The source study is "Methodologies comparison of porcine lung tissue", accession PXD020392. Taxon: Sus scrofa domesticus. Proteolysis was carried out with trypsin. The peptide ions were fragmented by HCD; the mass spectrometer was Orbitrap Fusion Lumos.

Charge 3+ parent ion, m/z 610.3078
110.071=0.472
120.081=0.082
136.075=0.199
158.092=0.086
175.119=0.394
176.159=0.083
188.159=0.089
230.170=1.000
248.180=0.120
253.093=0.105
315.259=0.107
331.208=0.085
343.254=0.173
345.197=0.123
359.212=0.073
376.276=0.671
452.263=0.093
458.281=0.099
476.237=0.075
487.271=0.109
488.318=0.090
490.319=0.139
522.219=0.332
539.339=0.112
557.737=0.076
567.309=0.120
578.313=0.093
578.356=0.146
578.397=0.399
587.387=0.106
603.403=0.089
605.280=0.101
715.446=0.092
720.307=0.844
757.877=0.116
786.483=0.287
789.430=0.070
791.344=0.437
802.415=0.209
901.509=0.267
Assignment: (+229.16)-DMEDAHDAQVLLSR (high)
Formula: C73[13C]4H126N21[15N]O27S
Monoisotopic mass: 1827.8988 Da
Mass error: +1.5 ppm
Matched intensity: 58%
Bond coverage: 11 of 13
Ions assigned:
230.170 → intact tag
720.307 → b4
110.071 → immonium H
791.344 → b5
175.119 → y1
522.219 → b7^2
786.483 → y7
901.509 → y8
345.197 → b1
587.387 → y5
253.093 → internal HD
605.280 → b3
715.446 → y6
488.318 → y4
158.092 → y1-NH3
557.737 → b8^2
476.237 → b2